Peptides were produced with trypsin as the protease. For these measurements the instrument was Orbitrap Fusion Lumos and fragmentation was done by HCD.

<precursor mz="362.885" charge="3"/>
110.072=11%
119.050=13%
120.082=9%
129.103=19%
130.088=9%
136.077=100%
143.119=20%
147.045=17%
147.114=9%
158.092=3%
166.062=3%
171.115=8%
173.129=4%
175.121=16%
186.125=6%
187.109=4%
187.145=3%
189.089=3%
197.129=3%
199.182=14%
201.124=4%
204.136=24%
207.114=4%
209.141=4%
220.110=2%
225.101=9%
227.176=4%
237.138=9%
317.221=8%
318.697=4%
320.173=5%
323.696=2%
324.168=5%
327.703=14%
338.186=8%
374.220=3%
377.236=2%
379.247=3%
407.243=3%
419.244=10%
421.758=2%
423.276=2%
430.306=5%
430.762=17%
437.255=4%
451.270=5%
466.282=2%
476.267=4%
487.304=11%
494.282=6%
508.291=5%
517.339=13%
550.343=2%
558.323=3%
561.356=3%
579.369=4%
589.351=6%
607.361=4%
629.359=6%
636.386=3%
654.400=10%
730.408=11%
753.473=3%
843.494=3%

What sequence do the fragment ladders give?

The uncharged mass of the precursor at m/z 362.885 (3+) is 1085.633 Da.

y ladder (C-terminus first), start = water + proton (19.018):
y1 147.114: +128.096 = K
y2 204.136: +57.022 = G
y3 317.221: +113.085 = L/I
y4 430.306: +113.085 = L/I
y5 517.339: +87.033 = S
y6 654.400: +137.061 = H
y7 753.473: +99.073 = V
Remainder from the last y ion to MH+: 333.17 = a gap that could be F + W

Result: [gap 333.17]VHSLLGK, incomplete where a mass is shown. Read L as L or I.

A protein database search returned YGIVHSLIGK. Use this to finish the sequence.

YGI weighs 333.169, for the gap of 333.17.
Its calculated mass is 1085.623 Da, and the precursor gives 1085.633.

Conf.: secure, 99%
Assignments: H immonium = 110.07, y1-H2O = 129.10, y1-NH3 = 130.09, Y immonium = 136.08, int GI-CO = 143.12, y1 = 147.11, int GI = 171.12, int SL-CO = 173.13, y2-H2O = 186.13, y2-NH3 = 187.11, int LI-CO = 199.18, int SL = 201.12, y2 = 204.14, int VH-CO = 209.14, int HS = 225.10, int LI = 227.18, int VH = 237.14, y3 = 317.22, y6-H2O(2+) = 318.70, b6-H2O(2+) = 320.17, int VHS = 324.17, y6(2+) = 327.70, int HSL = 338.19, y7(2+) = 377.24, int GIVH = 407.24, y4 = 430.31, int IVHS = 437.26, int HSLI = 451.27, y5 = 517.34, y6-H2O = 636.39, y6 = 654.40, y7 = 753.47